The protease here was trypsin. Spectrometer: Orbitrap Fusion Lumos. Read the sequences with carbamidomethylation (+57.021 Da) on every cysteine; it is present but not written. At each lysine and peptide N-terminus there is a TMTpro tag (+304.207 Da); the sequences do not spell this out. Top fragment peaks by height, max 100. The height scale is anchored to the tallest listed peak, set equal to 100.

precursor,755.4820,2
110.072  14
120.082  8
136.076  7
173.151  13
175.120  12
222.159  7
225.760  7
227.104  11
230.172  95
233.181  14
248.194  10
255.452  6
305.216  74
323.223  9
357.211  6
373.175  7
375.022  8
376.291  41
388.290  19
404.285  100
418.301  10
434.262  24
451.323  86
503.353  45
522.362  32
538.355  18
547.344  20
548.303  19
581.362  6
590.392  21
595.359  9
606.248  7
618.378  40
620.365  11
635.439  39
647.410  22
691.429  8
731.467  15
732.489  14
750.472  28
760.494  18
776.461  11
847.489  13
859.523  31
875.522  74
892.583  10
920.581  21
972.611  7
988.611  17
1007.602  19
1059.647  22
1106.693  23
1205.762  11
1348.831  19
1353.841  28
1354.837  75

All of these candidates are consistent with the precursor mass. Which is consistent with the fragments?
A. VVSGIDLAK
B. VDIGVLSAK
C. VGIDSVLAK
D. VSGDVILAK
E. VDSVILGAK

The answer is A. b and y ions with a match: 15 for A, 6 for B, 9 for C, 8 for D and 6 for E.

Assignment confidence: 99%
Fragment ions:
404.285	b1
451.323	y1
305.216	cleaved tag
875.522	b6
503.353	b2
376.291	a1
635.439	y3
522.362	y2
750.472	y4
1106.693	y8
1059.647	b8
647.410	b4
920.581	y6
590.392	b3
1007.602	y7
760.494	b5
988.611	b7
373.175	internal SGID